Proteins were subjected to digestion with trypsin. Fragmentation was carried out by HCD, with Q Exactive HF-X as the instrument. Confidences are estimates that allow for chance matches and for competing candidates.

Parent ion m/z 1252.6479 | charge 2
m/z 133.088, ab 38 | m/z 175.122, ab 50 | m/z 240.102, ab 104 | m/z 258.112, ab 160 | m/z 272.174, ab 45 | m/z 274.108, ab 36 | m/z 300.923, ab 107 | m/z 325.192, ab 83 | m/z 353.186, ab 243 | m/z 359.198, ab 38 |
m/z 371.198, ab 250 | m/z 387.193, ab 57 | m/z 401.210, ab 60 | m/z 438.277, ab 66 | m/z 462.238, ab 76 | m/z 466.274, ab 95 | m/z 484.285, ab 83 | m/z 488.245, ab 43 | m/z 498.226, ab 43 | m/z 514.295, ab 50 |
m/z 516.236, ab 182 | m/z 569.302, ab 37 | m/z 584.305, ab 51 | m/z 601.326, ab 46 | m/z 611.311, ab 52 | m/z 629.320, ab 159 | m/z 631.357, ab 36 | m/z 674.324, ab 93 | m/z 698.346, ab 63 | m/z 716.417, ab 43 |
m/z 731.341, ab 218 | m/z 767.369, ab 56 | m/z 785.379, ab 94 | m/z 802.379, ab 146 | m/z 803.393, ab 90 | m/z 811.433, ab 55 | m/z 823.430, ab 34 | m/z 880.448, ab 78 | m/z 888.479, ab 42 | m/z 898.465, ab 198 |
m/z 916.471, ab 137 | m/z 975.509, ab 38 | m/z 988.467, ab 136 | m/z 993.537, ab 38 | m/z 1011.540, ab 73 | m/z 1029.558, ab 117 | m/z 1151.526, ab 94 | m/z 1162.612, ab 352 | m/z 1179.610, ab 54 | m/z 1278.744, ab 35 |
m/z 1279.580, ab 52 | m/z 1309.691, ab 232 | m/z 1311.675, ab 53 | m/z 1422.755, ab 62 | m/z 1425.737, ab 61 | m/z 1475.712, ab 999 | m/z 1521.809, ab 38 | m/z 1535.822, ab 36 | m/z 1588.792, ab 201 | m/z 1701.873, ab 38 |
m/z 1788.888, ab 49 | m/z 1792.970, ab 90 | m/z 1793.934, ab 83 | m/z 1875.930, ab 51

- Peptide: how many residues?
  Residues: 23.

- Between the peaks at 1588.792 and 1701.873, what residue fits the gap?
  Gap of 113.081 observed, consistent with residue mass 113.084 for leucine or isoleucine (L/I).

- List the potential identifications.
  DTGLEISSLLPVQYWAGPDESAR (fairly confident, 90%)

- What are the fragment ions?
  y1 at 175.122, b3 at 274.108, internal PVQ at 325.192, a4 at 359.198, b4 at 387.193, internal TGLE at 401.210, internal LPVQ at 438.277, y4 at 462.238, b5-H2O at 498.226, b5 at 516.236, a6 at 601.326, b6-H2O at 611.311, b6 at 629.320, y6 at 674.324, b7-H2O at 698.346, y7 at 731.341, b8-H2O at 785.379, y8 at 802.379, b8 at 803.393, a9 at 888.479, b9-H2O at 898.465, b9 at 916.471, y9 at 988.467, b10-H2O at 1011.540, b10 at 1029.558, y10 at 1151.526, y11 at 1279.580, y13 at 1475.712, y14 at 1588.792, y15 at 1701.873, y16 at 1788.888, y17 at 1875.930